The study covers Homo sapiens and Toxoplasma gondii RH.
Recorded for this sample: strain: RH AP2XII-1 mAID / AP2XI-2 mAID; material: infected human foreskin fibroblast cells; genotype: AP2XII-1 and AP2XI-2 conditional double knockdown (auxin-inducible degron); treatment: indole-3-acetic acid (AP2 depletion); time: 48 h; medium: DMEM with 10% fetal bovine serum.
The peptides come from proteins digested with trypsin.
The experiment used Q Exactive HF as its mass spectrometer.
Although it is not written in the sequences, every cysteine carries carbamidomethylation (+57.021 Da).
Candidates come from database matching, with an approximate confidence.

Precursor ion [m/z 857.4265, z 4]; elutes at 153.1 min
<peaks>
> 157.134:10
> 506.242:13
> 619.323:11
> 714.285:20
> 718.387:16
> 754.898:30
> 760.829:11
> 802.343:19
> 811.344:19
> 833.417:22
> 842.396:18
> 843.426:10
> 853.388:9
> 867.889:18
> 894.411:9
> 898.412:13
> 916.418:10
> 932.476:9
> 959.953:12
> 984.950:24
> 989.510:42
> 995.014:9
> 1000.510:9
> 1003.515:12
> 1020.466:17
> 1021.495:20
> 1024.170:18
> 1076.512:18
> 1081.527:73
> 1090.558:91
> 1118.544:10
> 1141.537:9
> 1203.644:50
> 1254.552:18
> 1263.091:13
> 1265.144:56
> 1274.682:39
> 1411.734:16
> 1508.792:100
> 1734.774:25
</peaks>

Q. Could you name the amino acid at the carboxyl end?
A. Lysine, i.e. K.

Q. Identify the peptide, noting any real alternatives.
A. AIGDAGFEHPSEVQHETIPHAITGVDVLCQAK
Estimated confidence: secure
Alternatives: nothing close

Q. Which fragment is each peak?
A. 1508.79 y14, 1090.56 y10, 1081.53 y30^3, 1265.14 y23^2, 1203.64 y11, 989.51 y9, 1274.68 y12, 754.90 y14^2, 833.42 y7, 1024.17 y28^3, 718.39 y6, 1411.73 y13, 898.41 b9, 506.24 y4, 959.95 b18^2, 619.32 y5, 157.13 a2, 894.41 b17-H2O^2, 932.48 y8, 1000.51 y27^3, 995.01 y18^2

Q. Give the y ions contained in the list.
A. y4, y5, y6, y7, y8, y9, y10, y11, y12, y13, y14, y18, y23, y27, y28 and y30.

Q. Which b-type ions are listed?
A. b9 and b18.

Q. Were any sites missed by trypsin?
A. No site was missed.

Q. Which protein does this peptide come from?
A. RNA helicase (BN1205_037430, B9Q0C6, Toxoplasma gondii), residues 58 to 89.